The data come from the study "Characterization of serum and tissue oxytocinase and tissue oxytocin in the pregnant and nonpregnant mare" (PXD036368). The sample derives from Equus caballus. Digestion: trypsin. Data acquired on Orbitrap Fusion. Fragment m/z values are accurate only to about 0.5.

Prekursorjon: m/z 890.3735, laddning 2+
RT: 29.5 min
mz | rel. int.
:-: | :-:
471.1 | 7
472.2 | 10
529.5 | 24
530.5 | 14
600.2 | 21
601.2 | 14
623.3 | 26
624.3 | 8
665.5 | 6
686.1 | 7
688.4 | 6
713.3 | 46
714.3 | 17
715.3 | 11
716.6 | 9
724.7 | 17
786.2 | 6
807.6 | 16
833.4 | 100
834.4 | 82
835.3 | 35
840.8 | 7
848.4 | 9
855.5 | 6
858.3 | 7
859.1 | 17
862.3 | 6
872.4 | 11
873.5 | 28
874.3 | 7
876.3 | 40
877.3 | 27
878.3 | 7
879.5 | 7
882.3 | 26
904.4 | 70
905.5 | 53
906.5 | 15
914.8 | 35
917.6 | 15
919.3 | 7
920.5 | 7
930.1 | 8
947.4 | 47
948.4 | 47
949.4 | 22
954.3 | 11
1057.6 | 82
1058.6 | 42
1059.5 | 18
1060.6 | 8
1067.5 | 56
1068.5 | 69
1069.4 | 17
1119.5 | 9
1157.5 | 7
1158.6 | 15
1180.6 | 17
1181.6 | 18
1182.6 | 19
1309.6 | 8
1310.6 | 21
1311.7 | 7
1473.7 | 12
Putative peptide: M(+15.99)C(+57.02)YEIYAPIC(+57.02)GSDGK
Assignment confidence: 90%
Other candidates: n/a
Molecular formula: C75H114N18O26S3; Monoisotopic mass: 1778.7314 Da; Error: +0.6 ppm; Bonds covered: 6 of 14; From protein: Serine peptidase inhibitor Kazal type 9 (SPINK9, A0A3Q2GVS1); Precursor neutral mass: 1778.732 Da; Residues the ladder does not order: M1-Y3, P8-I9, C10-K15
Annotation: 623.3 y(6) | 833.4 y(8) | 904.4 y(9) | 1067.5 y(10) | 1180.6 y(11) | 1309.6 y(12) | 471.1 b(3) | 600.2 b(4) | 713.3 b(5) | 876.3 b(6) | 947.4 b(7) | 1157.5 b(9) | 858.3 b(6)-H2O | 848.4 a(6) | 919.3 a(7) | 624.3 y(6) isotope | 714.3 b(5) isotope | 877.3 b(6) isotope